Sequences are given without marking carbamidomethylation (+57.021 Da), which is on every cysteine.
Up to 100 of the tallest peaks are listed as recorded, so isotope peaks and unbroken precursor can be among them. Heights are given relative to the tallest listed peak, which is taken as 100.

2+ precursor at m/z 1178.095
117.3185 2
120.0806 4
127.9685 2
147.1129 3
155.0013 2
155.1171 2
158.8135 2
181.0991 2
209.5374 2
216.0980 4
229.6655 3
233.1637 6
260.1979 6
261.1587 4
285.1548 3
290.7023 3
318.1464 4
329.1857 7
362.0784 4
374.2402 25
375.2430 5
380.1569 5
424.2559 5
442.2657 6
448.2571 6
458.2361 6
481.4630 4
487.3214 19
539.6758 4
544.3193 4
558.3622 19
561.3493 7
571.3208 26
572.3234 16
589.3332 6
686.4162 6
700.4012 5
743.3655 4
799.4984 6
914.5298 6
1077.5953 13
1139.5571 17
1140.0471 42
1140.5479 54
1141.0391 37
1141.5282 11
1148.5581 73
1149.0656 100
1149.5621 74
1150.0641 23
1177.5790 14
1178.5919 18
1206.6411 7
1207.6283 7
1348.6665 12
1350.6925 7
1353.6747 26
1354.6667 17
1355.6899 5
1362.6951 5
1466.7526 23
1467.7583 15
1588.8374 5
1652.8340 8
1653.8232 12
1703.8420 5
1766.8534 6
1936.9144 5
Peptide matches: {"LFSAGLNGEIM[Oxidation]EYDLQALNIK": "99%"}
PTMs: oxidation on M11
Matched intensity: 33%
Backbone bonds with an ion: 15 of 20
Observed mass: 2354.175 Da
Marked peaks: 120.0806 -> immonium F | 147.1129 -> y1 | 216.0980 -> int. SAG | 233.1637 -> a2 | 260.1979 -> y2 | 261.1587 -> b2 | 285.1548 -> int. GLN | 374.2402 -> y3 | 375.2430 -> y3 isotope | 458.2361 -> b5-H2O | 487.3214 -> y4 | 558.3622 -> y5 | 571.3208 -> b6-H2O | 572.3234 -> b6-H2O isotope | 589.3332 -> b6 | 686.4162 -> y6 | 743.3655 -> b8-NH3 | 799.4984 -> y7 | 914.5298 -> y8 | 1077.5953 -> y9 | 1206.6411 -> y10 | 1353.6747 -> y11 | 1354.6667 -> y11 isotope | 1466.7526 -> y12 | 1467.7583 -> y12 isotope | 1652.8340 -> y14 | 1653.8232 -> y14 isotope | 1766.8534 -> y15

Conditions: Sample origin: Homo sapiens. Enzymatic digestion was performed using trypsin. Ions fragmented via HCD.